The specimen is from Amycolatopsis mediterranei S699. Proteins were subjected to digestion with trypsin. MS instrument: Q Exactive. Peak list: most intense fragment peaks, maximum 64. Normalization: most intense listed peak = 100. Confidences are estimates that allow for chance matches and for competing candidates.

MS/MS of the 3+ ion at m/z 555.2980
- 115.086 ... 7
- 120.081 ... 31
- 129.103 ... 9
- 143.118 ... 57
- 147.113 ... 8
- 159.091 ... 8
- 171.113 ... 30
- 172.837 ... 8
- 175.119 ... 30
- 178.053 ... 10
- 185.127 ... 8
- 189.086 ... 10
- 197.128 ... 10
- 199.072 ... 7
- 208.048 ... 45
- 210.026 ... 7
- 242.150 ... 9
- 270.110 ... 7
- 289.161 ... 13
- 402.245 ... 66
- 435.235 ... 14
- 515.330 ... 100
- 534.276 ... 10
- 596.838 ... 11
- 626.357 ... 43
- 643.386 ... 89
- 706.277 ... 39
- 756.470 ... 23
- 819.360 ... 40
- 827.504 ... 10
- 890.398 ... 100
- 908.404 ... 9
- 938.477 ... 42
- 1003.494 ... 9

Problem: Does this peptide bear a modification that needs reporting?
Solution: Nope.

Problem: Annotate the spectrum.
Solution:
175.119  y1
289.161  y2
402.245  y3
515.330  y4
643.386  y5
756.470  y6
827.504  y7
596.838  y10^2
908.404  b9
626.357  y5-17
199.072  b2-18
270.110  b3-18
706.277  b7-18
819.360  b8-18
890.398  b9-18
1003.494  b10-18
189.086  a2
185.127  int(IA)
242.150  int(LQ)

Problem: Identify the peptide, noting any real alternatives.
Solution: ESASPHDIALQLINR
ID confidence: confident